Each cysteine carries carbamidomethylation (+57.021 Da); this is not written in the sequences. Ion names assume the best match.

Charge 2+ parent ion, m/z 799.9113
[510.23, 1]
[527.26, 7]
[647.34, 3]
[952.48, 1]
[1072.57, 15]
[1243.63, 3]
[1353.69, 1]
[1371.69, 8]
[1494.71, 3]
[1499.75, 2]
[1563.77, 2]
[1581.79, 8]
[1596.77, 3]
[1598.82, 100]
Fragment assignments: 510.23 is b5-NH3+, 527.26 is b5+, 647.34 is y5+, 952.48 is b9+, 1072.57 is y9+, 1243.63 is y11+, 1353.69 is y12-H2O+, 1371.69 is y12+, 1499.75 is y13+, 1598.82 is precursor+
Leading candidate: VQQGNPGGK[hydroxyisobutyryl]TLEER (confidence 0.40)
Neutral mass: 1597.808 Da

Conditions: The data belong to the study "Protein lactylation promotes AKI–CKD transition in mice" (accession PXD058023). The sample was prepared from Mus musculus. Conditions of this sample: material: kidney. The proteins underwent trypsin digestion. Spectra from timsTOF Pro. Where isotope peaks gave a fragment's charge, it was converted to its singly charged m/z.